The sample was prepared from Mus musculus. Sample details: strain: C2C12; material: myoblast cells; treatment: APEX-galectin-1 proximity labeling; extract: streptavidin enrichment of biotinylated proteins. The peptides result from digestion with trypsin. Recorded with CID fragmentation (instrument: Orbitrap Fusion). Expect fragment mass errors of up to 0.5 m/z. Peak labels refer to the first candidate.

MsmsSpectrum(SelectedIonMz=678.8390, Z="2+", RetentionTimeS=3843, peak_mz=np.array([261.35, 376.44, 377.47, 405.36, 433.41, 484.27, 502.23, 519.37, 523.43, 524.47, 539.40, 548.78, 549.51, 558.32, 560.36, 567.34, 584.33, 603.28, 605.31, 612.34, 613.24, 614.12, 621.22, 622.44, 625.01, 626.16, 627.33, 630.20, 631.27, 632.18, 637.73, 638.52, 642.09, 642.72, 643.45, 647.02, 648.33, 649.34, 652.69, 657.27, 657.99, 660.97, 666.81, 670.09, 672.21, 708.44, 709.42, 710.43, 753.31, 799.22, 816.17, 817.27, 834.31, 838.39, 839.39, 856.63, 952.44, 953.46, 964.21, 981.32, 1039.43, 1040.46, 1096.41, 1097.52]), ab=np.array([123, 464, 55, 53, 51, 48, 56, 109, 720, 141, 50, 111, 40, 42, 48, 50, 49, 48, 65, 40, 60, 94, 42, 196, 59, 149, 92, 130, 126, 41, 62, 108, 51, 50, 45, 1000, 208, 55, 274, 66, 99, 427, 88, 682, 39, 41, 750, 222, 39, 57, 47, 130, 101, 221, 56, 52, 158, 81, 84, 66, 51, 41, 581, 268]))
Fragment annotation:
y4 709.42
y2 523.43
precursor-18^2 670.09
y8 1096.41
y1 376.44
y3 652.69
y8 iso1 1097.52
y4 iso1 710.43
y5 838.39
b6 648.33
y9^2 622.44
y6 952.44
y2 iso1 524.47
b8-17 817.27
b6-18 630.20
b2 261.35
y8^2 548.78
b5 519.37
b8 834.31
y6 iso1 953.46
b9 981.32
b5-17 502.23
y5 iso1 839.39
y1 iso1 377.47
b6 iso1 649.34
b4 405.36
Best candidate: LM[Oxidation]GSNEGEFK[TMT6plex]
Confidence: 99%
Also possible: -
PTMs: oxidation on M2 and a TMT 6/10/11-plex tag on K10
Molecular formula: C55[13C]4H94N13[15N]O20S
Explained intensity: 62%
Cleavages seen: 8 of 9
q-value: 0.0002
From protein: Collagen alpha-1(III) chain (Col3a1, P08121)
Protein's organism: Mus musculus
Precursor neutral mass: 1355.663 Da
Residues the ladder does not order: G3-S4